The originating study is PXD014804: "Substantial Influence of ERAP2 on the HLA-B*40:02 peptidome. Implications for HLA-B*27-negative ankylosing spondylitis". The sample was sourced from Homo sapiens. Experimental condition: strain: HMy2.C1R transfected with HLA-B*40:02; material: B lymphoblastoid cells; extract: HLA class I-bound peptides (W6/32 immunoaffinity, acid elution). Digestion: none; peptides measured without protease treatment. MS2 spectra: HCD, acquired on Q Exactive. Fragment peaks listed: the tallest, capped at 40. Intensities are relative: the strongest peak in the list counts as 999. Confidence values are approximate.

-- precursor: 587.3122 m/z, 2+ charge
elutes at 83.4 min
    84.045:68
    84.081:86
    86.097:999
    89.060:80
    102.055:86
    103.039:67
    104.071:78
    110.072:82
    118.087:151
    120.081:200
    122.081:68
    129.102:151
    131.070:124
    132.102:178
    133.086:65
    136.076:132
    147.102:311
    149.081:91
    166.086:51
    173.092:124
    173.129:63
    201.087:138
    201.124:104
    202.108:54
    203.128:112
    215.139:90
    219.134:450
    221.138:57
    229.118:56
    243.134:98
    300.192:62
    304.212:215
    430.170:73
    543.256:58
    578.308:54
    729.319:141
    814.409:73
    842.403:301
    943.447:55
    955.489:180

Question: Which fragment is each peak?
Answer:
L/I immonium 86.097
y2 219.134
b7 842.403
b8 955.489
y1 118.087
b6 729.319
Y immonium 136.076
y2-H2O 201.124
internal-EL 243.134
internal-LT 215.139
E immonium 102.055
H immonium 110.072
a7 814.409
b3 430.170
E-H2O immonium 84.045
b4 543.256
parent-H2O²⁺ 578.308

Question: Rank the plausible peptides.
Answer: YEHLGELLTV
P(correct): 99%
Close rivals: none found

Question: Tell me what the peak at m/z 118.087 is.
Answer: You are looking at y1 at m/z 118.087, which corresponds to the last residue (V), charge 1+.

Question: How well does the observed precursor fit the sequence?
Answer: +1.8 ppm, based on a calculated m/z of 587.3111.

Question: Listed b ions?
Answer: b3, b4, b6, b7 and b8.

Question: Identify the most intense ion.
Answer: At m/z 86.097: L/I immonium, corresponding to the immonium ion of leucine or isoleucine.